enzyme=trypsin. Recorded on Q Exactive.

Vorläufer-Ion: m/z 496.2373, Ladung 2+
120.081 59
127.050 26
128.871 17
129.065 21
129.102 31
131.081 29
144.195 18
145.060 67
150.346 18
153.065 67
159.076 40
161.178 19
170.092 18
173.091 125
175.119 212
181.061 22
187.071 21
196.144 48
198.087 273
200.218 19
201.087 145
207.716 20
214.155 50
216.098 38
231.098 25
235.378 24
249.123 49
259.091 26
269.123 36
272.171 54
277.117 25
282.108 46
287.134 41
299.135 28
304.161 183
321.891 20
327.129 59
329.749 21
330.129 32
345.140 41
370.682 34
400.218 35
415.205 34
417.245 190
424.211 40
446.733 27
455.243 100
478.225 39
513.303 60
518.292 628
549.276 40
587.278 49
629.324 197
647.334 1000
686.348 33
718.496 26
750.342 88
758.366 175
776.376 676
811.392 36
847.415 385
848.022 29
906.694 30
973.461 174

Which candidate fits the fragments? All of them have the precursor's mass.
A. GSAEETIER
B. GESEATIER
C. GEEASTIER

A fits best.

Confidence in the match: 99%
Fragment ions: y1 at 175.119 | y2 at 304.161 | y3 at 417.245 | y4 at 518.292 | y5 at 647.334 | y6 at 776.376 | y7 at 847.415 | y7++ at 424.211 | b2 at 145.060 | b3 at 216.098 | b4 at 345.140 | y2-NH3 at 287.134 | y3-NH3 at 400.218 | y5-H2O at 629.324 | y6-H2O at 758.366 | y7-H2O++ at 415.205 | b2-H2O at 127.050 | b3-H2O at 198.087 | b4-H2O at 327.129 | int SA-CO at 131.081 | int SA at 159.076 | int AE-CO at 173.091 | int AE at 201.087 | int ET at 231.098 | int EE at 259.091 | int AEE at 330.129